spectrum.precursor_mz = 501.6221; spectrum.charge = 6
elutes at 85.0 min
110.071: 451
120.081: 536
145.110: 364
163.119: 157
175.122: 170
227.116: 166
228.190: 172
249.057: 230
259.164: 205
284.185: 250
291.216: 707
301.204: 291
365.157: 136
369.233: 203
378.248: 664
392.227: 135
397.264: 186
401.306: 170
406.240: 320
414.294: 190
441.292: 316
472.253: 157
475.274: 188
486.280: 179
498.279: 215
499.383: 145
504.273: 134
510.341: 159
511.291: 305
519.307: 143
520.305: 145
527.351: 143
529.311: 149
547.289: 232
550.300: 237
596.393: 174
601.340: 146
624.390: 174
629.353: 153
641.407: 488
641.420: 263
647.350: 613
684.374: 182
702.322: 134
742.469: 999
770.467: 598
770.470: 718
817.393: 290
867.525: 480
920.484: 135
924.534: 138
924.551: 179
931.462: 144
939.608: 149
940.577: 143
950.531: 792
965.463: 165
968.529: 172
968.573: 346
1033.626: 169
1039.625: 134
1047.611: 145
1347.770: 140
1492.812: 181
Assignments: 291.216 y1 +K(+144.10), 378.248 y2 +S, 550.300 y4 +GD, 647.350 y5 +P, 1492.812 y10, 498.279 y10^3, 414.294 b2 +(+144.10)-RI, 641.420 b4 +IN, 770.467 b5 +E, 867.525 b6 +P, 968.573 b7 +T, 520.305 b8^2 +A, 397.264 b2-NH3, 624.390 b4-NH3, 511.291 b8-H2O^2, 1347.770 b12-H2O, 499.383 a3, 742.469 a5, 940.577 a7, 120.081 immonium F, 145.110 intact tag
Call: (+144.10)-RIINEPTAAALAFGEDK(+144.10)K(+144.10)PGDSK(+144.10)
Posterior probability: 0.99
PTMs: an iTRAQ 4-plex tag on the N-terminus, an iTRAQ 4-plex tag on K17, an iTRAQ 4-plex tag on K18 and an iTRAQ 4-plex tag on K23
Elemental formula: C122[13C]12H222N34[15N]4O39
Monoisotopic mass: 3003.6840 Da
Error: +1.6 ppm
Matched intensity: 45%
Bond coverage: 11 of 22
Species: Acidithiobacillus ferrooxidans
Observed mass: 3003.689 Da
Order not shown by the fragments: R1-I2, I3-N4, A9-F13, G14-K18, G20-D21

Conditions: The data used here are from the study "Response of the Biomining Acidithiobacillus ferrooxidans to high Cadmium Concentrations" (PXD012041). This sample is of Acidithiobacillus ferrooxidans ATCC 53993 origin. Sample details: strain: ATCC 53993; material: cells; itraq mix: control (114), adapted to 100 mM CdSO4 (115), 60 min shock in 75 mM CdSO4 (116). The proteins were cleaved with trypsin. Run on TripleTOF 5600.